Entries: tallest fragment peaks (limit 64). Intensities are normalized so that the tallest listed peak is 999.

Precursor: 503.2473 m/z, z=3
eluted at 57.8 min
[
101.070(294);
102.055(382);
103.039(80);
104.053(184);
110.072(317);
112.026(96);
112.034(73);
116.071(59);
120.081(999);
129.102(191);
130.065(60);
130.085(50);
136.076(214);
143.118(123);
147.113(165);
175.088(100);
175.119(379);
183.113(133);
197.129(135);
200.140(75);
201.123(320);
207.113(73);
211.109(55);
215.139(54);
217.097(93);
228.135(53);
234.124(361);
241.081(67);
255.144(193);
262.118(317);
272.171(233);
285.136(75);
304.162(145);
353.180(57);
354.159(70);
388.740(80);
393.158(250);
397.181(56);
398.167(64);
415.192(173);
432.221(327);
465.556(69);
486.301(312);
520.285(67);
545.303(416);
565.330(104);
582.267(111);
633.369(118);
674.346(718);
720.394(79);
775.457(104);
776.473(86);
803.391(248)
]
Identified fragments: imm Q at 101.07 | imm E at 102.06 | imm M at 104.05 | imm F at 120.08 | y1 at 175.12 | a2 at 234.12 | b2 at 262.12 | y2 at 304.16 | b3 at 393.16 | y3-NH3 at 415.19 | y3 at 432.22 | y4 at 545.30 | y5 at 674.35 | y6 at 803.39
Candidate: NFMAQLEELQER - 99%
PTMs: none; Elemental formula: C64H102N18O22S; Matched intensity: 54%; Backbone bonds with an ion: 8 of 11; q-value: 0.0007; Precursor neutral mass: 1506.720 Da

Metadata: Recorded for this sample: organism: Treponema pedis; material: cell pellet. Protease for the digest: trypsin. Mass spectrometer used: Q Exactive.